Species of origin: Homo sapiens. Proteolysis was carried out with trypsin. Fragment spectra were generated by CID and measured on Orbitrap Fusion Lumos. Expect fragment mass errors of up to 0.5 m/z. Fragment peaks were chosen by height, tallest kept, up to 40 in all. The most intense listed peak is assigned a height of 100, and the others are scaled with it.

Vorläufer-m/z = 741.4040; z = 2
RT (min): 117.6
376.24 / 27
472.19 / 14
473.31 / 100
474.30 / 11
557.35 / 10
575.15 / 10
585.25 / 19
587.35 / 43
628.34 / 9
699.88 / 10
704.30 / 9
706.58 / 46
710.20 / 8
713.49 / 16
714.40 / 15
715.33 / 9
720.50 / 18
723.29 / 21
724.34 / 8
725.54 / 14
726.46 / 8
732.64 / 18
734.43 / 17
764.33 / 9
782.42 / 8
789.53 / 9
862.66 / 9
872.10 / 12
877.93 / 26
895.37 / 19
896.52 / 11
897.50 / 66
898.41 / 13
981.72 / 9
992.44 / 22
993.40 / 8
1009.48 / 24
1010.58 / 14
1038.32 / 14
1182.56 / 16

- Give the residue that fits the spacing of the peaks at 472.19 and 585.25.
  Observed difference: 113.06. Matching residue: leucine or isoleucine (L/I). Residue mass: 113.08.

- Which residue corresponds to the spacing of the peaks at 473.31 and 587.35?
  The residue matching the gap of 114.04 is asparagine (N), residue mass 114.04.

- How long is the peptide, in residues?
  10 residues in total.

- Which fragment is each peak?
  376.24 y1
473.31 y2
587.35 y3
734.43 y4
897.50 y5
1010.58 y6
1182.56 y8
472.19 b4
585.25 b5
895.37 b7
1009.48 b8
992.44 b8-NH3
732.64 p-H2O^2+
474.30 y2 isotope
896.52 b7 isotope
898.41 y5 isotope
993.40 b8-NH3 isotope

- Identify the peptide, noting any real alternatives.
  LWGDIYFNPK(+229.16) [99%]